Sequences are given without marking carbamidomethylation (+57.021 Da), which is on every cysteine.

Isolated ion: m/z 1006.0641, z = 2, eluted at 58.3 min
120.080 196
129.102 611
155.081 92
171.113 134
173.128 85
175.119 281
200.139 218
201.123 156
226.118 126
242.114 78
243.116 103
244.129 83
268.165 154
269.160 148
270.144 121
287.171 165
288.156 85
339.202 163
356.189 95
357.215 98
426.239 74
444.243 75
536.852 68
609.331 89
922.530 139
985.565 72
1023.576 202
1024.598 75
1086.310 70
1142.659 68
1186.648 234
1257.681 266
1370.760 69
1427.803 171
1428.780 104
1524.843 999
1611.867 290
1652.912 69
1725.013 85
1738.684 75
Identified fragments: y1 (175.119), y5 (609.331), y8 (922.530), y9 (1023.576), y10 (1186.648), y11 (1257.681), y12 (1370.760), y13 (1427.803), y14 (1524.843), y15 (1611.867), b2 (200.139), b3 (287.171), b3-H2O (269.160), b3-NH3 (270.144), internal-PG (155.081), internal-GL (171.113), internal-SL-CO (173.128), internal-SL (201.123), internal-SPG (242.114), internal-PGL (268.165), internal-SLS (288.156), internal-PGLA (339.202), imm. F (120.080)
Interpretation: AKSLSPGLAYTSLLSSFLR
Posterior probability: 0.99
Runners-up: none
Mods: none
Precursor mass error: -0.7 ppm
Backbone bonds with an ion: 12 of 18
Measured neutral mass: 2010.114 Da
Order not shown by the fragments: A1-K2, S12-L14, S15-L18

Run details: Conditions of this sample: run type: standard. How were the ions fragmented? By HCD. No biological sample was used; the peptides were synthesised.